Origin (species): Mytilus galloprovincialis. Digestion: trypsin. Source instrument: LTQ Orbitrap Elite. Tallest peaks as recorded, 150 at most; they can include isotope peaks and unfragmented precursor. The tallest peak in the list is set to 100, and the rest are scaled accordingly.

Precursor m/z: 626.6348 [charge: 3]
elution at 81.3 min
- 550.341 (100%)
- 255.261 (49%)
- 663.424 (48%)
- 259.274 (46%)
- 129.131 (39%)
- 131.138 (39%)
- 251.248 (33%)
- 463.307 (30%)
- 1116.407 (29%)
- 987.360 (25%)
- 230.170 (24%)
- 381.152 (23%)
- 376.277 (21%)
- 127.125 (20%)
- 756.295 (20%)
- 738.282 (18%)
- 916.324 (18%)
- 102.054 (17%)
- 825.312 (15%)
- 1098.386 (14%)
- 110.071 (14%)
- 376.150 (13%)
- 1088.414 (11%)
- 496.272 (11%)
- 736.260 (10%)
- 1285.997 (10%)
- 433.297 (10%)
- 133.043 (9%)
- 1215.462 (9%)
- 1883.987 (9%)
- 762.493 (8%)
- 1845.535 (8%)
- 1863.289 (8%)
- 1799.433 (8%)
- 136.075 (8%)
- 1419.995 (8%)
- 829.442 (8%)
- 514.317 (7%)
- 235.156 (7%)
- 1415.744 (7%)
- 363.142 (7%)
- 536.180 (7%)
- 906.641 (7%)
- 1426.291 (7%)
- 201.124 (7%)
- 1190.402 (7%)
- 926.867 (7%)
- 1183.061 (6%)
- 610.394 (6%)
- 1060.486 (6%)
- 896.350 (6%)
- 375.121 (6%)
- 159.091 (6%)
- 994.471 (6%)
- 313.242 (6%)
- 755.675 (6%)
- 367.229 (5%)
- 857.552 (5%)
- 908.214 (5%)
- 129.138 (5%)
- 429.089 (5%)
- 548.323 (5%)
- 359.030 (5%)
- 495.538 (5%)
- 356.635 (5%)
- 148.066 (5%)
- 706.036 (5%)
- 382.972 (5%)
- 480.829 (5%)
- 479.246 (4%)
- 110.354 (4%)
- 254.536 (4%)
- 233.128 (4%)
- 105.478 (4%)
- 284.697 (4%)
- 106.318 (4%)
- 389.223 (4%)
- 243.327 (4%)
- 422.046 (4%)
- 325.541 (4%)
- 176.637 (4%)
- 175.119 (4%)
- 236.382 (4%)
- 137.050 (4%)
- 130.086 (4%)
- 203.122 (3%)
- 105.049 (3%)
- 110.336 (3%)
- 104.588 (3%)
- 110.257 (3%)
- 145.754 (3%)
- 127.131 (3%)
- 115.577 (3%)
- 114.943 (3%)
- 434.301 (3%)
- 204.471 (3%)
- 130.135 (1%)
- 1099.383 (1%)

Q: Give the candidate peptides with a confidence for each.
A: ENHPYDC[+57.0215]AEVISSK[+229.1629], probability 0.99

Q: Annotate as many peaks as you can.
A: [(376.277, "y1+"), (463.307, "y2+"), (550.341, "y3+"), (663.424, "y4+"), (762.493, "y5+"), (381.152, "b3+"), (756.295, "b6+"), (916.324, "b7+"), (987.360, "b8+"), (1116.407, "b9+"), (1215.462, "b10+"), (363.142, "b3-H2O+"), (738.282, "b6-H2O+"), (1098.386, "b9-H2O+"), (102.054, "a1+"), (1088.414, "a9+"), (201.124, "int(IS)"), (376.150, "int(PYD)"), (536.180, "int(PYDC[+57.0215])"), (736.260, "int(PYDC[+57.0215]AE)"), (110.071, "imm H"), (133.043, "imm C(cam)"), (136.075, "imm Y"), (230.170, "cleaved tag"), (127.125, "tag reporter"), (127.131, "tag reporter"), (129.131, "tag reporter"), (129.138, "tag reporter"), (130.135, "tag reporter"), (131.138, "tag reporter"), (1099.383, "b9-H2O+ iso1")]

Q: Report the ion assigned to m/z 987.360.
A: The ion b8+ accounts for m/z 987.360: the first 8 residues (ENHPYDCA), charge 1+.

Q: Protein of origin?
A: Periplasmic divalent cation tolerance protein (MGAL_10B025491, A0A8B6HSX7), residues 109 to 122 (shared; other genes: 1).

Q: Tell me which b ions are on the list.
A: b3, b6, b7, b8, b9 and b10.